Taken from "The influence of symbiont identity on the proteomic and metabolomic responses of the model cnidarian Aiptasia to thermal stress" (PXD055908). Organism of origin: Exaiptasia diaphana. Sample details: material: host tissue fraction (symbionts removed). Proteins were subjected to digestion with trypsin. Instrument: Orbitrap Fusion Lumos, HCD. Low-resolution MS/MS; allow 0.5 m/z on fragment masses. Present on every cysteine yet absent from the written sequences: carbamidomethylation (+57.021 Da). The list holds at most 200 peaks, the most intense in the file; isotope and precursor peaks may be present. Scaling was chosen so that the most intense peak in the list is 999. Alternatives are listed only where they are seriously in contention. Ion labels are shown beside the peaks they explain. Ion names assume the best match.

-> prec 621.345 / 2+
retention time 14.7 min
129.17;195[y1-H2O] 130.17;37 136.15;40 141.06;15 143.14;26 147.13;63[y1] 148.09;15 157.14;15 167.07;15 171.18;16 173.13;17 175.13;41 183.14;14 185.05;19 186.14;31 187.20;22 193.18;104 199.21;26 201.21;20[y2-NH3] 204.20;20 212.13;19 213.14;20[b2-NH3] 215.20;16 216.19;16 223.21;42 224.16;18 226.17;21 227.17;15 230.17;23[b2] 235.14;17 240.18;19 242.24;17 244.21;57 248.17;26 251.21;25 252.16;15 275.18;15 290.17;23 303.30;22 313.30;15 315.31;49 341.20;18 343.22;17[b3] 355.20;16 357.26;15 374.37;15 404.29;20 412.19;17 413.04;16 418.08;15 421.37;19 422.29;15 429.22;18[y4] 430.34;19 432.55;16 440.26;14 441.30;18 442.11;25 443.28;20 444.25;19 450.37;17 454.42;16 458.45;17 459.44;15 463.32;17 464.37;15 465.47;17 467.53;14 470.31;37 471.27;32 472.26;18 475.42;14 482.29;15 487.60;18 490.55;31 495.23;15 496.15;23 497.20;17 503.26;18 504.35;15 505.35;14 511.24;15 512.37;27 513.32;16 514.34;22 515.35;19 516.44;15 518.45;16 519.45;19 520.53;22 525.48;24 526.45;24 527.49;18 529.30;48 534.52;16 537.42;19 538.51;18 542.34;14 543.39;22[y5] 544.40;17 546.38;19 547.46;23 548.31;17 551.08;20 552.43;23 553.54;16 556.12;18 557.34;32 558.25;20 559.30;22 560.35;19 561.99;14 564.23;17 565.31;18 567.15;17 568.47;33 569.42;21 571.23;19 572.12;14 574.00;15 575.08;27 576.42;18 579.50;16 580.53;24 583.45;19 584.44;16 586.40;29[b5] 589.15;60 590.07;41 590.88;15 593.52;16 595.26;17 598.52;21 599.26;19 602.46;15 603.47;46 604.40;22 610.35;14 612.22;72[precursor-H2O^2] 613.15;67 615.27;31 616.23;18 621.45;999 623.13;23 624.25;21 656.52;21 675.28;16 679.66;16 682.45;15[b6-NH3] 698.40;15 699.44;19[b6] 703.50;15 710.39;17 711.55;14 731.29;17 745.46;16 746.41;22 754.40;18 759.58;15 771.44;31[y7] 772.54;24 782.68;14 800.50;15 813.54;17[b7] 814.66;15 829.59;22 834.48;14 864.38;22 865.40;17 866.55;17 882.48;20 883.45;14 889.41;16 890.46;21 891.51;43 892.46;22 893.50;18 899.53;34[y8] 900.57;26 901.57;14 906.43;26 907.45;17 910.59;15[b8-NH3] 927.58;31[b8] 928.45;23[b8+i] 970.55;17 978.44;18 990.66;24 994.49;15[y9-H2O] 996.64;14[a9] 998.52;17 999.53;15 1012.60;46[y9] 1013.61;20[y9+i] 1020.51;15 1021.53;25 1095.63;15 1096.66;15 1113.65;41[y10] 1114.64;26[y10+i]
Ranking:
* KTIQDINNPAK: 0.99
Mods: none
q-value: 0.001
Source protein: Metalloendopeptidase (A0A913X2K2)
Organism: Exaiptasia diaphana
Residues the ladder does not order: P9-A10